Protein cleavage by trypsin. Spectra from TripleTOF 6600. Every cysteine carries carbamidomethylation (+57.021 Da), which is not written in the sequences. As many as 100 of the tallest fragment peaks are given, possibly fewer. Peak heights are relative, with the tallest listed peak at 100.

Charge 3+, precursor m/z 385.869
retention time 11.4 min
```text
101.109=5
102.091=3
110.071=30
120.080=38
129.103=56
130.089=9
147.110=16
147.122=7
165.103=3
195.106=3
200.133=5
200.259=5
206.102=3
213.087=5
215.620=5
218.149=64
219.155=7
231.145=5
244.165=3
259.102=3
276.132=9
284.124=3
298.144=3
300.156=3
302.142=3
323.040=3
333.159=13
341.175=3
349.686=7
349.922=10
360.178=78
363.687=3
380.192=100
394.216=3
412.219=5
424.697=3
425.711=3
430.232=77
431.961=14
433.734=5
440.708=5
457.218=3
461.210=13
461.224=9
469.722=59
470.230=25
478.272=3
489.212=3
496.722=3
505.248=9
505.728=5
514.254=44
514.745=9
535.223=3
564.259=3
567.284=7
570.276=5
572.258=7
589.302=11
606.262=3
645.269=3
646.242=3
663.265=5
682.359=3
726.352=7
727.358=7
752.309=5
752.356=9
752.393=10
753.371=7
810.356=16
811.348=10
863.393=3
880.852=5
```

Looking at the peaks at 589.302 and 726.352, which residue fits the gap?
Here the gap is 137.050, a match for histidine (H) with its residue mass of 137.059.

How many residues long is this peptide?
Its length is 10 residues.

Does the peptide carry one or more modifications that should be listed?
None.

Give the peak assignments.
a_1 (101.109), imm H (110.071), imm F (120.080), y_1-18 (129.103), y_1-17 (130.089), y_1 (147.110), PD internal (213.087), y_4^2 (215.620), y_2 (218.149), y_2 M+1 (219.155), FQ internal (276.132), PDA internal (284.124), FQG internal (333.159), b_6^2 (363.687), precursor-17^3 (380.192), b_7^2 (412.219), y_4 (430.232), y_8^2 (440.708), b_8-17^2 (461.210), b_8^2 (469.722), b_8^2 M+1 (470.230), b_9-17^2 (496.722), b_9^2 (505.248), y_9-17^2 (505.728), y_9^2 (514.254), y_5 (567.284), b_5-17 (572.258), b_5 (589.302), b_6 (726.352), y_7 (752.356), y_7 M+1 (753.371), y_8-17 (863.393)

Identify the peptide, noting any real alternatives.
KFQGQHPDAK
Confidence in the match: very strong

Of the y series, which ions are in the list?
y1, y2, y4, y5, y7, y8 and y9.

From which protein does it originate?
Kinesin-like protein (VitviT2T_021065, A0ABY9D5Z3), residues 698 to 707 (not unique: other genes encoding it, 2).

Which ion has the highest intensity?
The identity of the m/z 380.192 peak is precursor-17^3: the whole peptide after loss of ammonia.

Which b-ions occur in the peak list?
b5, b6, b7, b8 and b9.